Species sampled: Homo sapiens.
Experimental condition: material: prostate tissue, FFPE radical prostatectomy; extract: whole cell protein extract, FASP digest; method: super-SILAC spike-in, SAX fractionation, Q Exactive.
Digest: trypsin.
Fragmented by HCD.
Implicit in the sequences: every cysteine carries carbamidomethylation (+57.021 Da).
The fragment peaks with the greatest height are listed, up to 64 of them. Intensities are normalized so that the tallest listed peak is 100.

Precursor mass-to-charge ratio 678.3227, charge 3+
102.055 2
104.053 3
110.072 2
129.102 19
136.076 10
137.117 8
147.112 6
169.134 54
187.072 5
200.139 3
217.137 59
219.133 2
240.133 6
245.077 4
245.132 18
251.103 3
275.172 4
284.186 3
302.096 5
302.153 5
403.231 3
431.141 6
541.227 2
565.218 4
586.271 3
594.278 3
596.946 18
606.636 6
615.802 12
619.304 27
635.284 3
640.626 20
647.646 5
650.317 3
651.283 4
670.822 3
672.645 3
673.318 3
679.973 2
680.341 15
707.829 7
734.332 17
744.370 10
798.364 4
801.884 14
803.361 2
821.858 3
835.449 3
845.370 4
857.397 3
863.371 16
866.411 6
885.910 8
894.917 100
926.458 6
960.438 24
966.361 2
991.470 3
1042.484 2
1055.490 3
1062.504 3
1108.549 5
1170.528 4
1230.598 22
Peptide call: LMGEDEKPAAKEN[Deamidated]SEGAGAK - confident
Molecular formula: C83H137N23O34S | Theoretical neutral mass: 2031.9419 Da | Share of listed intensity explained: 74% | Bond coverage: 14 of 19 | Protein's organism: Homo sapiens | Order taken from the database: E6-K7, P8-A9, S14-E15, G16-A17, G18-A19
Annotated peaks:
Imm-E: 102.055
Imm-M: 104.053
y1-H2O+: 129.102
y1+: 147.112
int(GE): 187.072
y2-H2O+: 200.139
a2+: 217.137
int(PAA): 240.133
int(ED): 245.077
b2+: 245.132
y3+: 275.172
int(GED): 302.096
b3+: 302.153
y5+: 403.231
int(GEDE): 431.141
y18+++: 596.946
y13++: 615.802
y7+: 619.304
y19+++: 640.626
b12++: 650.317
precursor-NH3+++: 672.645
b13++: 707.829
y8+: 734.332
y15++: 744.370
y16++: 801.884
b7+: 803.361
y9-H2O+: 845.370
y17-H2O++: 857.397
y9+: 863.371
y17++: 866.411
y18-H2O++: 885.910
y18++: 894.917
y19++: 960.438
y10+: 991.470
b10+: 1042.484
y11+: 1062.504
y13+: 1230.598